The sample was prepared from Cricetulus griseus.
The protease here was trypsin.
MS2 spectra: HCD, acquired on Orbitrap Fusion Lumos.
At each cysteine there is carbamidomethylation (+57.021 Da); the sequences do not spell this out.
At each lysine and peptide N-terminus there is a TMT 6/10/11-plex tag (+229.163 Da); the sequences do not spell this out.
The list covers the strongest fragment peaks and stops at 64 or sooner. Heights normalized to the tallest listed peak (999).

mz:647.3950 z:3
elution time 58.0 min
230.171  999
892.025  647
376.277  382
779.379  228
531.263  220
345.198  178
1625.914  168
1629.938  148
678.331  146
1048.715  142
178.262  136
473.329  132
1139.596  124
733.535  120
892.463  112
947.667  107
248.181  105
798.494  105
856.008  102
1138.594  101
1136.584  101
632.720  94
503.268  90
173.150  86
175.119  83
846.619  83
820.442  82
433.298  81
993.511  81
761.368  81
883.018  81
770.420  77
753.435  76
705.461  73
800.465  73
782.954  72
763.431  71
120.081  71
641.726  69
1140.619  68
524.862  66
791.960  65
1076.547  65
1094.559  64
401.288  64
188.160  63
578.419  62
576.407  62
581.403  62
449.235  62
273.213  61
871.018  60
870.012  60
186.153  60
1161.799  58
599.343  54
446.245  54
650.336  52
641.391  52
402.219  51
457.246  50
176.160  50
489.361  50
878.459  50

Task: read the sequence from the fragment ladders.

In neutral form, the 3+ precursor at m/z 647.3950 has a mass of 1939.163 Da.

The y series goes from the C-terminus, and its starting value is water plus a proton (19.018):
y1 376.277: +357.259 = K(+229.16)
y2 733.535: +357.258 = K(+229.16)
y3 846.619: +113.084 = L/I
y4 947.667: +101.048 = T
y5 1048.715: +101.048 = T
y6 1161.799: +113.084 = L/I
Whole peptide (MH+) minus the last y ion: 778.37 = an unread stretch

b series read N-terminus first; origin at a proton (1.007):
b1 345.198: +344.191 = D with the terminal +229.16
b2 402.219: +57.021 = G
b3 531.263: +129.044 = E
b4 678.331: +147.068 = F
b5 779.379: +101.048 = T
b6 892.463: +113.084 = L/I
b7 993.511: +101.048 = T
b8 1094.559: +101.048 = T
What is left from the last b ion to MH+ less water: 827.60 = an unread stretch

The matched sequence, DGEFTLTTLKK, has a theoretical mass of 1939.160 Da. These steps cannot tell L from I.

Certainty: almost certain, 99%
Peak annotations: 376.28: y1 +K | 733.54: y2 +K | 846.62: y3 +L | 947.67: y4 +T | 1048.72: y5 +T | 524.86: y5²⁺ | 1161.80: y6 +L | 581.40: y6²⁺ | 705.46: y8²⁺ +FT | 798.49: y10²⁺ +GE | 345.20: b1 +D | 402.22: b2 +G | 531.26: b3 +E | 678.33: b4 +F | 779.38: b5 +T | 892.46: b6 +L | 993.51: b7 +T | 1094.56: b8 +T | 782.95: b10²⁺ +LK | 761.37: b5-H2O | 1076.55: b8-H2O | 503.27: a3 | 650.34: a4 | 641.39: parent-H2O³⁺ | 641.73: parent-NH3³⁺ | 120.08: Imm-F | 230.17: tag ion